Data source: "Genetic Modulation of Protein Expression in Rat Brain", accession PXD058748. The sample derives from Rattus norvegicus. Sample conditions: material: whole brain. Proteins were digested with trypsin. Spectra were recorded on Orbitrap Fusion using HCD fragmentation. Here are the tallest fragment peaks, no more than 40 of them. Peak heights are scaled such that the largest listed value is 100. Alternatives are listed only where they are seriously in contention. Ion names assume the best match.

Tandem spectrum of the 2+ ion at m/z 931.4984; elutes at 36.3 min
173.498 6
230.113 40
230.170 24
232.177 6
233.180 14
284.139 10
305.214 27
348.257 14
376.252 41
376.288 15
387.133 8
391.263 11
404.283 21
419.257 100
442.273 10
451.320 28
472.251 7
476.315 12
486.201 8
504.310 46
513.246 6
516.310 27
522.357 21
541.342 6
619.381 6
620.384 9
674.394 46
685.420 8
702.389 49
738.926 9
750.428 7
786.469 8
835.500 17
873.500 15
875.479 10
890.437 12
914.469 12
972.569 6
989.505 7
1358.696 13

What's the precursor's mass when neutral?
It comes to 1860.982 Da, via (m/z − 1.00728) × 2.

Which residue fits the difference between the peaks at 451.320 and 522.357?
A gap of 71.037 fits alanine (A), residue mass 71.037.

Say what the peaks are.
305.214 is whole tag, 348.257 is a1, 376.252 is b1, 387.133 is internal-PC[+57.0215]E, 451.320 is y1, 476.315 is a2, 486.201 is internal-PC[+57.0215]EV, 504.310 is b2, 522.357 is y2, 685.420 is y3, 786.469 is y4, 873.500 is y5, 890.437 is b5, 972.569 is y6, 989.505 is b6, 1358.696 is y9

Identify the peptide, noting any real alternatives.
1. [+304.2071]-AQPC[+57.0215]EVSTYAK[+304.2071] (0.99)

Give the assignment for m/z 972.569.
m/z: 972.569 | Ion: y6 | Description: the last 6 residues (VSTYAK), charge 1+